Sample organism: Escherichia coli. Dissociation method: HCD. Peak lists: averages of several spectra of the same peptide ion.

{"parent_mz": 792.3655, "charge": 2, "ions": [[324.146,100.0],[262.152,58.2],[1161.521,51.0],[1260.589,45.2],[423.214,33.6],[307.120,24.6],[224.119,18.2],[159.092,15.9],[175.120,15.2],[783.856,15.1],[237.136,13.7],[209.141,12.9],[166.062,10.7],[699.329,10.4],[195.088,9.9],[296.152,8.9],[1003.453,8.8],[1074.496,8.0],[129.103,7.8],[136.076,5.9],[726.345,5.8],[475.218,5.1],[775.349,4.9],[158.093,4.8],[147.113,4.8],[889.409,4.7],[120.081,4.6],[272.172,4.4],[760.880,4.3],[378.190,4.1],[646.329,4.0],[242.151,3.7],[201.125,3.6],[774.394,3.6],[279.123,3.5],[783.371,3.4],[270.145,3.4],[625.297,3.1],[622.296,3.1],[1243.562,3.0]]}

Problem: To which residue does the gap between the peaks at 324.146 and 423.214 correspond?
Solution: The gap amounts to 99.068; the matching residue is valine (V) at residue mass 99.068.

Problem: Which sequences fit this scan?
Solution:
1. WHVSANYTFTDSR	99%

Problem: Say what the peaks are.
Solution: 324.15 b2; 262.15 y2; 1161.52 y10; 1260.59 y11; 423.21 b3; 159.09 W immonium; 175.12 y1; 783.86 precursor-NH3^2+; 237.14 int HV; 209.14 int HV-CO; 699.33 y12^2+; 296.15 a2; 1003.45 y8; 1074.50 y9; 136.08 Y immonium; 726.35 y6; 158.09 y1-NH3; 889.41 y7; 120.08 F immonium; 783.37 precursor-H2O^2+; 625.30 y5; 1243.56 y11-NH3

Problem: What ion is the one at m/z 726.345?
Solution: The peak at m/z 726.345 is assigned to y6, which represents the last 6 residues (TFTDSR), charge 1+.

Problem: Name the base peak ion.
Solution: That's b2 at m/z 324.146, in other words the first 2 residues (WH), charge 1+.

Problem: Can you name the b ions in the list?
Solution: b2 and b3.

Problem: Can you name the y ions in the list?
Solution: y1, y2, y5, y6, y7, y8, y9, y10, y11 and y12.